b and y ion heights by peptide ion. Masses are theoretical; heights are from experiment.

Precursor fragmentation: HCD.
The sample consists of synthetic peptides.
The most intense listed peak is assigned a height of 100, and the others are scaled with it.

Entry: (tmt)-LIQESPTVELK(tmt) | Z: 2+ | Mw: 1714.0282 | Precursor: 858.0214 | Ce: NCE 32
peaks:
343.254, 100.00 (b1)
376.276, 56.01 (y1)
456.338, 74.02 (b2)
458.289, 2.00 (y6++)
489.360, 50.00 (y2)
584.397, 47.00 (b3)
618.402, 38.99 (y3)
713.440, 68.02 (b4)
717.471, 14.00 (y4)
800.472, 62.99 (b5)
818.518, 8.00 (y5)
915.571, 79.98 (y6)
998.572, 14.00 (b7)
1002.603, 54.00 (y7)
1097.640, 16.00 (b8)
1131.646, 30.00 (y8)
1226.683, 27.00 (b9)
1259.704, 37.01 (y9)
1339.767, 13.00 (b10)
1372.788, 32.01 (y10)

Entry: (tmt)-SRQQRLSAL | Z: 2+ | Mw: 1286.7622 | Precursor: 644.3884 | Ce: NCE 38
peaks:
132.102, 12.50 (y1)
203.139, 12.50 (y2)
443.264, 100.00 (b5++)
473.303, 37.50 (b2)
499.806, 12.50 (b6++)
543.323, 37.50 (b7++)
559.356, 12.50 (y5)
578.841, 75.00 (b8++)
687.415, 12.50 (y6)
729.421, 25.00 (b4)
815.473, 25.00 (y7)

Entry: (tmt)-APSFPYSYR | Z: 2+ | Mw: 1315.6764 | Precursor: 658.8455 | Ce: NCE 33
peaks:
175.119, 30.00 (y1)
301.207, 100.00 (b1)
338.182, 4.00 (y2)
398.260, 2.00 (b2)
425.214, 3.00 (y3)
485.292, 7.00 (b3)
508.745, 4.00 (y8++)
588.278, 1.00 (y4)
632.361, 46.00 (b4)
685.330, 14.00 (y5)
832.399, 4.00 (y6)
892.477, 9.00 (b6)
919.431, 4.00 (y7)
979.509, 8.00 (b7)
1016.484, 64.99 (y8)
1142.572, 4.00 (b8)

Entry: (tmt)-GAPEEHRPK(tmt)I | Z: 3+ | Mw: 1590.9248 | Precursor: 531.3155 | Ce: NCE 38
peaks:
287.192, 7.00 (b1)
358.229, 22.00 (b2)
371.760, 5.00 (y4++)
425.716, 5.00 (b6++)
440.290, 100.00 (y5++)
489.360, 4.00 (y2)
503.767, 17.00 (b7++)
504.811, 21.00 (y6++)
584.324, 27.00 (b4)
586.413, 58.98 (y3)
617.859, 17.00 (y8++)
653.377, 4.00 (y9++)
713.367, 49.00 (b5)
850.426, 5.00 (b6)

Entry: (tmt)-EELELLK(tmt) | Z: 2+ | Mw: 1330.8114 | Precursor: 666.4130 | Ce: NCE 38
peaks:
359.213, 52.00 (b1)
376.276, 93.02 (y1)
488.255, 75.98 (b2)
489.360, 50.98 (y2)
601.339, 35.01 (b3)
602.444, 48.00 (y3)
730.382, 100.00 (b4)
731.486, 28.00 (y4)
843.466, 62.99 (b5)
844.570, 17.00 (y5)
956.550, 30.00 (b6)
973.613, 18.99 (y6)

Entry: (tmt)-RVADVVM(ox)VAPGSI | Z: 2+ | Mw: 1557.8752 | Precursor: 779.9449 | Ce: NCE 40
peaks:
132.102, 5.00 (y1)
219.134, 12.00 (y2)
276.155, 6.00 (y3)
373.208, 37.01 (y4)
386.271, 4.00 (b1)
435.274, 37.01 (b6++)
444.245, 5.00 (y5)
485.340, 1.00 (b2)
508.792, 100.00 (b7++)
556.377, 2.00 (b3)
558.326, 14.00 (b8++)
593.844, 8.00 (b9++)
671.404, 30.00 (b4)
770.472, 9.00 (b5)
869.541, 13.00 (b6)
1016.576, 9.00 (b7)
1115.644, 2.00 (b8)
1186.682, 3.00 (b9)

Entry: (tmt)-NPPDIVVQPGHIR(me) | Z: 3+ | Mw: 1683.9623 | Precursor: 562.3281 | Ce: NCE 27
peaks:
189.135, 3.00 (y1)
297.180, 24.00 (y5++)
302.219, 1.00 (y2)
344.213, 5.00 (b1)
361.209, 3.00 (y6++)
410.743, 8.00 (y7++)
439.278, 2.00 (y3)
460.277, 3.00 (y8++)
496.299, 5.00 (y4)
516.819, 1.00 (y9++)
593.352, 100.00 (y5)
653.346, 23.00 (b4)
671.385, 1.00 (y12++)
721.410, 26.00 (y6)
748.925, 1.00 (b12++)
766.430, 46.00 (b5)
820.479, 16.00 (y7)
865.498, 37.01 (b6)
919.547, 3.00 (y8)
964.567, 11.00 (b7)
1092.625, 5.00 (b8)

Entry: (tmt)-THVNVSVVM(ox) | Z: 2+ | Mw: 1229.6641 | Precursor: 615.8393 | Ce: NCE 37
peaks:
166.053, 58.64 (y1)
265.122, 39.09 (y2)
331.218, 5.75 (b1)
341.198, 100.00 (b4++)
364.190, 1.15 (y3)
390.732, 27.59 (b5++)
434.248, 28.74 (b6++)
468.277, 47.12 (b2)
483.782, 1.15 (b7++)
567.345, 42.53 (b3)
681.388, 39.09 (b4)
780.457, 24.13 (b5)
867.489, 28.74 (b6)
966.557, 8.04 (b7)
1065.625, 2.30 (b8)